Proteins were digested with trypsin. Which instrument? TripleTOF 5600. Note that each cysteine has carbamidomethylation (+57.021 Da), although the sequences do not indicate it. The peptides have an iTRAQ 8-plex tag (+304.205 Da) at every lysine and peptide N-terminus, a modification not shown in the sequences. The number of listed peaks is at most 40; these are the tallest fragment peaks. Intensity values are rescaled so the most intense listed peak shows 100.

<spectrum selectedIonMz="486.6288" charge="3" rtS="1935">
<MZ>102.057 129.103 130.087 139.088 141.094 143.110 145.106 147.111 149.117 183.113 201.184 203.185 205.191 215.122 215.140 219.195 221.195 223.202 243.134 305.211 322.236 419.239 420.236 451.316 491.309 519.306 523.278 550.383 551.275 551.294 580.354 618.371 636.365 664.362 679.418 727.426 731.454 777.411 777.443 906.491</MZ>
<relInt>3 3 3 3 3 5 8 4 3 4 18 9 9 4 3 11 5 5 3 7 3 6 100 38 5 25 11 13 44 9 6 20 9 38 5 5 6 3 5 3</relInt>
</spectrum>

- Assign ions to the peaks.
  451.316 = y1+ +K, 580.354 = y2+ +E, 727.426 = y3+ +F, 420.236 = b1+ +D, 519.306 = b2+ +V, 618.371 = b3+ +V, 731.454 = b4+ +L, 491.309 = a2+, 305.211 = whole tag

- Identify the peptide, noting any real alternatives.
    DVVLFEK	99%

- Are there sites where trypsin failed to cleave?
  No site was missed.

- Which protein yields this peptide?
  Plasminogen (PLG, A0ABI7ZLQ3), residues 90 to 96.